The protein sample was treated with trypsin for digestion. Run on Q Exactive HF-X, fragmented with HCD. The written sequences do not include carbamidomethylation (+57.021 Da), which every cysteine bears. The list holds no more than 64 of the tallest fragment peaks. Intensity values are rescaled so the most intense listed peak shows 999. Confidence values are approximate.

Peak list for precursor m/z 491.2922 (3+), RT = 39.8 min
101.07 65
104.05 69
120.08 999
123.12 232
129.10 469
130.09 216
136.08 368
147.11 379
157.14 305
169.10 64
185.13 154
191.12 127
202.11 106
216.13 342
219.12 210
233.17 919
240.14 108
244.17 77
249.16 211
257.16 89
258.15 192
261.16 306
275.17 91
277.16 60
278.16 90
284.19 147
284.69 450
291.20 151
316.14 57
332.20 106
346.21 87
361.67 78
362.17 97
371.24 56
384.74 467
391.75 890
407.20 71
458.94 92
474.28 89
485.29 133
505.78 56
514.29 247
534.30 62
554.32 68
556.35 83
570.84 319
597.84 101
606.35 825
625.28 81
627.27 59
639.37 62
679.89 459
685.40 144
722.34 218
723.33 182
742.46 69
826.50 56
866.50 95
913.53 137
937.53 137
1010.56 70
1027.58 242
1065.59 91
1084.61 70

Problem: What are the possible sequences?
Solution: IFALNSNRPLAQK (prob. 99%)

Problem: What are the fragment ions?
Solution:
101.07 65 Imm-Q
104.05 69 ?
120.08 999 Imm-F
123.12 232 ?
129.10 469 y1-H2O
130.09 216 y1-NH3
136.08 368 ?
147.11 379 y1
157.14 305 internal AL-CO
169.10 64 ?
185.13 154 internal AL
191.12 127 internal FA-CO
202.11 106 ?
216.13 342 ?
219.12 210 internal FA
233.17 919 a2
240.14 108 ?
244.17 77 ?
249.16 211 ?
257.16 89 y2-H2O
258.15 192 y2-NH3
261.16 306 b2
275.17 91 y2
277.16 60 ?
278.16 90 ?
284.19 147 ?
284.69 450 ?
291.20 151 ?
316.14 57 ?
332.20 106 b3
346.21 87 y3
361.67 78 ?
362.17 97 ?
371.24 56 ?
384.74 467 ?
391.75 890 ?
407.20 71 ?
458.94 92 ?
474.28 89 ?
485.29 133 parent-H2O^3
505.78 56 y9-NH3^2
514.29 247 y9^2
534.30 62 ?
554.32 68 ?
556.35 83 y5
570.84 319 y10^2
597.84 101 y11-NH3^2
606.35 825 y11^2
625.28 81 ?
627.27 59 ?
639.37 62 ?
679.89 459 y12^2
685.40 144 ?
722.34 218 ?
723.33 182 ?
742.46 69 ?
826.50 56 y7
866.50 95 ?
913.53 137 y8
937.53 137 ?
1010.56 70 y9-NH3
1027.58 242 y9
1065.59 91 ?
1084.61 70 ?

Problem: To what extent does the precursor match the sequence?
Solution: The m/z should be 491.2842 in theory, so the error is +16.3 ppm.